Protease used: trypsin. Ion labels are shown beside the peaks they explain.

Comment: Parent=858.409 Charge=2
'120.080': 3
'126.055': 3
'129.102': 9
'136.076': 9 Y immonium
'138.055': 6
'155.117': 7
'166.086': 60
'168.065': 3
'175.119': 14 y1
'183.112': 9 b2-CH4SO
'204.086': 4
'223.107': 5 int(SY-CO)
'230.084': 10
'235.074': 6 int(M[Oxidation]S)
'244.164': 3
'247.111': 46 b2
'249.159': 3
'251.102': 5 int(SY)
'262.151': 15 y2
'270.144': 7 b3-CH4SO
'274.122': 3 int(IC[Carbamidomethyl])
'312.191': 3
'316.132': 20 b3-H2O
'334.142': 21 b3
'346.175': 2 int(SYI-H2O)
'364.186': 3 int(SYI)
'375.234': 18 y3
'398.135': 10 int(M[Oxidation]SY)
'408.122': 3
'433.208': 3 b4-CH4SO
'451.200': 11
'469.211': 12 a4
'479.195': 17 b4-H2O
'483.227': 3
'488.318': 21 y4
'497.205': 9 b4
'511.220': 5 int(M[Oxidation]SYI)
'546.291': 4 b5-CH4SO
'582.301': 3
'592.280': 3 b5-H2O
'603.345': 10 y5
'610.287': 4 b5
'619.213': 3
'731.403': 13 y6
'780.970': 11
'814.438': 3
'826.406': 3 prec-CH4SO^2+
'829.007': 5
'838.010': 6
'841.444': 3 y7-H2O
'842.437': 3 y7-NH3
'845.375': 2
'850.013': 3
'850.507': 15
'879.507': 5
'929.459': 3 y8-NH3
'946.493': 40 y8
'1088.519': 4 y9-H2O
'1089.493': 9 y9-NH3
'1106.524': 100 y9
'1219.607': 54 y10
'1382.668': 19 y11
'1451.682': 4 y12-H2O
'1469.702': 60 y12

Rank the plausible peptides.
VM[Oxidation]SYIC[Carbamidomethyl]SQQDILSR
How sure: 0.99
Alternative assignments: none found